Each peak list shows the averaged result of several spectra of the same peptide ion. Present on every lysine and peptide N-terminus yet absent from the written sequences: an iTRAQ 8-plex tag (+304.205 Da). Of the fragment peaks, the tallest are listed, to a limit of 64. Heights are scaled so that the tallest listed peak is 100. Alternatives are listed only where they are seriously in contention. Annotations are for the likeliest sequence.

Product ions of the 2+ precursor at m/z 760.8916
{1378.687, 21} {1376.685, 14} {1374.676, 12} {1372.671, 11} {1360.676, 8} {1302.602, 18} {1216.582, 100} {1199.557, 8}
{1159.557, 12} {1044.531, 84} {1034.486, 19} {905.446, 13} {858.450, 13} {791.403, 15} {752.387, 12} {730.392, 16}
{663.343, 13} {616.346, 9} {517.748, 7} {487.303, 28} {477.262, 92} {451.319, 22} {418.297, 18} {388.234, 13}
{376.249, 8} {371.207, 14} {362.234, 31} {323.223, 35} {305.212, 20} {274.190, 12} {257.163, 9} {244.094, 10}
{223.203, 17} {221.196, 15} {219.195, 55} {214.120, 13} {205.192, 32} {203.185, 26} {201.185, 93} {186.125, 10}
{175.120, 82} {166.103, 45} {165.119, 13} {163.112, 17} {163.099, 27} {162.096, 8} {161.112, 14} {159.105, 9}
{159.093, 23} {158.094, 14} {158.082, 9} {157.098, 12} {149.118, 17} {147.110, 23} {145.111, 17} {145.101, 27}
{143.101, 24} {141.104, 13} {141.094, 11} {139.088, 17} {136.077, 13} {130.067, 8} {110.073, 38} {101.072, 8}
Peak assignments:
175.120 → y1 +R
274.190 → y2 +V
388.234 → y3 +N
487.303 → y4 +V
616.346 → y5 +E
730.392 → y6 +N
858.450 → y7 +Q
1044.531 → y8 +W
1159.557 → y9 +D
362.234 → b1 +G
477.262 → b2 +D
663.343 → b3 +W
791.403 → b4 +Q
905.446 → b5 +N
1034.486 → b6 +E
158.094 → y1-NH3
257.163 → y2-NH3
371.207 → y3-NH3
752.387 → p-NH3^2
101.072 → Imm-Q
159.093 → Imm-W
305.212 → tag ion
Suggested sequence: GDWQNEVNVR (99%)
Formula: C58[13C]7H101N20[15N]O21
Theoretical neutral mass: 1519.7686 Da
Intensity explained: 38%
From protein: Formate acetyltransferase 1 (pflB, P09373)
Species: Escherichia coli
Order taken from the database: none

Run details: Sample organism: Escherichia coli. Fragmented using HCD.